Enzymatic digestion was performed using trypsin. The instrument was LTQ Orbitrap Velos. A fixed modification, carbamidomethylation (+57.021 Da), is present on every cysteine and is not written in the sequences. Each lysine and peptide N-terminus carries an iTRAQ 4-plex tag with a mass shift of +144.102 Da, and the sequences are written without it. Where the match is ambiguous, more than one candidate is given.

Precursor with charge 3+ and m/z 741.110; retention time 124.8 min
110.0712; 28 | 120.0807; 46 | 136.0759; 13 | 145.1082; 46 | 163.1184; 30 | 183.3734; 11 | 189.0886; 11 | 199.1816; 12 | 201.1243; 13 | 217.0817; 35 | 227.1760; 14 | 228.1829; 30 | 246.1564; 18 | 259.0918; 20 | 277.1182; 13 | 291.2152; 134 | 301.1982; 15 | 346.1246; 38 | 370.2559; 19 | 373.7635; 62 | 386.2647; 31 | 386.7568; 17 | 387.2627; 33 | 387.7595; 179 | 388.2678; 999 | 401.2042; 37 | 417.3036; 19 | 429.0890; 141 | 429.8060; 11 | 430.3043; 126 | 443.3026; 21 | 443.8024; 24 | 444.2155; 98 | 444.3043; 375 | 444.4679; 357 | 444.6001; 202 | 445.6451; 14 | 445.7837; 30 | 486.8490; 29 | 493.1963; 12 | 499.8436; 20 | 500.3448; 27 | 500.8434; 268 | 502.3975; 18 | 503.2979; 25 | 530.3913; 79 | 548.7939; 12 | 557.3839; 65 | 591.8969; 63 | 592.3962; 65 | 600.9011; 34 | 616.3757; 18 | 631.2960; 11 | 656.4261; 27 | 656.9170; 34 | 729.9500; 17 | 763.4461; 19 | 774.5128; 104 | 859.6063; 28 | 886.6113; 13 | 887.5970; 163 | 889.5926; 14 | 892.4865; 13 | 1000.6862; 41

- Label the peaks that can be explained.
  y1 +K (291.2152) | y2 +P (388.2678) | y3 +D (503.2979) | y4 +I (616.3757) | y5 +F (763.4461) | y6 +E (892.4865) | b1 +K (417.3036) | b2 +I (530.3913) | b4 +PF (774.5128) | b4++ (387.7595) | b5 +I (887.5970) | b5++ (444.3043) | b6 +I (1000.6862) | b6++ (500.8434) | b7++ +L (557.3839) | b8++ +S (600.9011) | b10++ +EE (729.9500) | y2-H2O (370.2559) | b8-H2O++ (591.8969) | b9-NH3++ (656.9170) | a2 (502.3975) | a5 (859.6063) | int(SE-CO) (189.0886) | int(II-CO) (199.1816) | int(LS) (201.1243) | int(SE) (217.0817) | int(II) (227.1760) | int(EE) (259.0918) | int(EF) (277.1182) | int(SEE) (346.1246) | int(SEEF) (493.1963) | Imm-F (120.0807) | whole tag (145.1082) | b8-H2O++ isotope (592.3962)

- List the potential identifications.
  1) KIPFIILSEEFIDPK - 99%